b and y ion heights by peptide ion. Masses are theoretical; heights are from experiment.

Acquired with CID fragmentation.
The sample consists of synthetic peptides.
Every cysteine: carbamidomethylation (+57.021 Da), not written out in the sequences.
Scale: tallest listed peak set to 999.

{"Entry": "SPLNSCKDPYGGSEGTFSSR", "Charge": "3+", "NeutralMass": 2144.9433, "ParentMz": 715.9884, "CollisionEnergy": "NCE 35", "ions": [[1363.595, 20, "b13"], [1276.563, 30, "b12"], [1244.554, 70, "y12"], [1219.541, 60, "b11"], [1162.520, 170, "b10"], [1147.501, 60, "y11"], [999.456, 50, "b9"], [986.423, 120, "b19++"], [984.438, 759, "y10"], [981.437, 330, "y18++"], [942.907, 60, "b18++"], [927.417, 280, "y9"], [924.894, 719, "y17++"], [902.404, 360, "b8"], [899.391, 70, "b17++"], [870.395, 240, "y8"], [867.873, 500, "y16++"], [825.857, 170, "b16++"], [824.357, 180, "y15++"], [787.377, 40, "b7"], [783.363, 260, "y7"], [775.333, 140, "b15++"], [746.822, 380, "b14++"], [744.342, 80, "y14++"], [682.301, 120, "b13++"], [680.294, 150, "y13++"], [659.282, 70, "b6"], [654.321, 999, "y6"], [638.785, 220, "b12++"], [622.781, 589, "y12++"], [610.274, 270, "b11++"], [597.299, 160, "y5"], [581.763, 240, "b10++"], [574.254, 80, "y11++"], [500.232, 110, "b9++"], [499.251, 60, "b5"], [496.251, 240, "y4"], [492.723, 40, "y10++"], [464.212, 50, "y9++"], [451.705, 60, "b8++"], [435.701, 20, "y8++"], [412.219, 90, "b4"], [394.192, 30, "b7++"], [349.183, 130, "y3"], [327.664, 10, "y6++"], [299.153, 10, "y5++"], [298.176, 50, "b3"], [262.151, 20, "y2"]]}

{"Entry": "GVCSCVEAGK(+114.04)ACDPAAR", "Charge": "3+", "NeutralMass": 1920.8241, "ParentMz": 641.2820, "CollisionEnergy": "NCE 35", "ions": [[1162.498, 13, "b10"], [920.360, 13, "b9"], [883.374, 999, "y15++"], [874.363, 94, "b16++"], [863.339, 40, "b8"], [803.359, 688, "y14++"], [792.302, 40, "b7"], [760.341, 270, "y7"], [754.800, 94, "b13++"], [697.286, 40, "b12++"], [689.304, 148, "y6"], [679.828, 135, "y12++"], [663.259, 27, "b6"], [630.294, 94, "y11++"], [617.271, 81, "b11++"], [581.753, 54, "b10++"], [565.772, 175, "y10++"], [564.190, 40, "b5"], [530.254, 108, "y9++"], [529.273, 94, "y5"], [501.743, 67, "y8++"], [414.246, 175, "y4"], [380.674, 27, "y7++"], [345.155, 27, "y6++"], [317.128, 67, "b3"]]}

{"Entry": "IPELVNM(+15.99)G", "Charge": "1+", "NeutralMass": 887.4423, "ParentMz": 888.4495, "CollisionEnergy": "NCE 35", "ions": [[813.417, 999, "b7"], [775.365, 509, "y7"], [678.313, 70, "y6"], [666.382, 619, "b6"], [552.339, 949, "b5"], [549.270, 290, "y5"], [453.271, 340, "b4"], [436.186, 140, "y4"], [340.187, 480, "b3"], [337.118, 230, "y3"]]}

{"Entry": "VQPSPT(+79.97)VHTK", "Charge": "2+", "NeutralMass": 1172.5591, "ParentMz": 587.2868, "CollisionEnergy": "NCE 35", "ions": [[946.439, 999, "y8"], [849.387, 30, "y7"], [789.354, 20, "b7"], [762.355, 50, "y6"], [537.753, 40, "y9++"], [484.288, 10, "y4"], [473.723, 609, "y8++"], [425.197, 50, "y7++"], [412.219, 20, "b4"], [385.219, 30, "y3"], [228.134, 330, "b2"]]}

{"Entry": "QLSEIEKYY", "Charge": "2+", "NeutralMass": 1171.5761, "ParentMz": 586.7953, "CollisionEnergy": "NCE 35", "ions": [[1044.525, 38, "y8"], [991.509, 557, "b8"], [931.441, 784, "y7"], [844.409, 152, "y6"], [828.446, 367, "b7"], [715.366, 645, "y5"], [700.351, 114, "b6"], [602.282, 923, "y4"], [571.309, 139, "b5"], [522.766, 38, "y8++"], [496.258, 999, "b8++"], [473.239, 721, "y3"], [466.224, 152, "y7++"], [458.225, 126, "b4"], [422.708, 63, "y6++"], [345.145, 607, "y2"], [329.182, 164, "b3"], [242.150, 202, "b2"], [182.081, 506, "y1"]]}

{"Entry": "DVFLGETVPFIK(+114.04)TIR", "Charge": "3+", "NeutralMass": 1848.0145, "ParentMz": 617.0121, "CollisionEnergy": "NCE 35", "ions": [[1087.662, 10, "y8"], [988.594, 140, "y7"], [861.435, 40, "b8"], [817.967, 999, "y13++"], [762.367, 30, "b7"], [744.473, 370, "y5"], [687.891, 879, "y11++"], [661.319, 20, "b6"], [659.380, 110, "y10++"], [631.389, 40, "y4"], [594.859, 60, "y9++"], [544.335, 130, "y8++"], [532.277, 50, "b5"], [494.801, 320, "y7++"], [475.255, 210, "b4"], [446.274, 10, "y6++"], [389.251, 30, "y3"], [372.740, 20, "y5++"], [362.171, 310, "b3"], [316.198, 20, "y4++"], [288.203, 10, "y2"], [215.103, 140, "b2"]]}

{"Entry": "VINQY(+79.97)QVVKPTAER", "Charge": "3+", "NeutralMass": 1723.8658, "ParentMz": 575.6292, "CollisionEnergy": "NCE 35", "ions": [[1024.486, 20, "b8"], [813.406, 50, "y13++"], [756.864, 999, "y12++"], [701.394, 40, "y6"], [699.842, 110, "y11++"], [635.813, 130, "y10++"], [514.298, 20, "y9++"], [455.261, 10, "b4"], [351.201, 30, "y6++"], [327.203, 30, "b3"], [213.160, 60, "b2"]]}

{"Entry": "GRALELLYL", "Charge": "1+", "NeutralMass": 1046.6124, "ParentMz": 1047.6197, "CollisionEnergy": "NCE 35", "ions": [[990.598, 43, "y8"], [916.525, 999, "b8"], [753.462, 413, "b7"], [640.378, 304, "b6"], [527.294, 652, "b5"], [398.251, 65, "b4"]]}